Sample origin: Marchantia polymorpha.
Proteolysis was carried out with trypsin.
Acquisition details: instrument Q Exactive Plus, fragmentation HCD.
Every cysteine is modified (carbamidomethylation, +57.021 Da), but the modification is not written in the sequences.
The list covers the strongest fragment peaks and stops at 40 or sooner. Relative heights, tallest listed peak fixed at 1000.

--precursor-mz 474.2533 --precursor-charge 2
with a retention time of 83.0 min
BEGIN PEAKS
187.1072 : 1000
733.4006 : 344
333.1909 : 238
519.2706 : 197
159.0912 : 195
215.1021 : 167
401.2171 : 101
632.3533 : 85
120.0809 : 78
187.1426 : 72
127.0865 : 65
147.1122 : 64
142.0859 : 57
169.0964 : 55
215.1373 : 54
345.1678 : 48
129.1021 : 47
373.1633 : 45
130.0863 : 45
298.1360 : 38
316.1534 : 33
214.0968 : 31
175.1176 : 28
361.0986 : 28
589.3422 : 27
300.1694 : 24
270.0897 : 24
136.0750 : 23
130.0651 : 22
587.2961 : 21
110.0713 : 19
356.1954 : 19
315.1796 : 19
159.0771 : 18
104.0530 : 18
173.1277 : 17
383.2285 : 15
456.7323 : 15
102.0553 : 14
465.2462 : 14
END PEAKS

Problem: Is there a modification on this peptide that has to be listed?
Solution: No.

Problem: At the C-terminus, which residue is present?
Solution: K, lysine.

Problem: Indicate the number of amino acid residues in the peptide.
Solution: Peptide length = 7 residues.

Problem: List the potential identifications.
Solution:
#1 DVTLWWK | 99%

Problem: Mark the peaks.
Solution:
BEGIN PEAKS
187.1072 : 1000 a2
733.4006 : 344 y5
333.1909 : 238 y2
519.2706 : 197 y3
159.0912 : 195 immonium W
215.1021 : 167 b2
401.2171 : 101 internal TLW
632.3533 : 85 y4
120.0809 : 78 ?
187.1426 : 72 internal TL-CO
127.0865 : 65 ?
147.1122 : 64 y1
142.0859 : 57 ?
169.0964 : 55 ?
215.1373 : 54 internal TL
345.1678 : 48 internal WW-CO
129.1021 : 47 y1-H2O
373.1633 : 45 internal WW
130.0863 : 45 y1-NH3
298.1360 : 38 b3-H2O
316.1534 : 33 ?
214.0968 : 31 ?
175.1176 : 28 ?
361.0986 : 28 ?
589.3422 : 27 ?
300.1694 : 24 internal LW
270.0897 : 24 ?
136.0750 : 23 ?
130.0651 : 22 ?
587.2961 : 21 internal TLWW
110.0713 : 19 ?
356.1954 : 19 ?
315.1796 : 19 y2-H2O
159.0771 : 18 ?
104.0530 : 18 ?
173.1277 : 17 ?
383.2285 : 15 ?
456.7323 : 15 ?
102.0553 : 14 ?
465.2462 : 14 precursor-H2O++
END PEAKS

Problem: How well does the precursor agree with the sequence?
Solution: A theoretical m/z of 474.2529 puts the error at +0.8 ppm.

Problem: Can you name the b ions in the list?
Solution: b2.

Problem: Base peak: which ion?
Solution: m/z 187.1072: a2, the first 2 residues (DV), charge 1+, minus CO.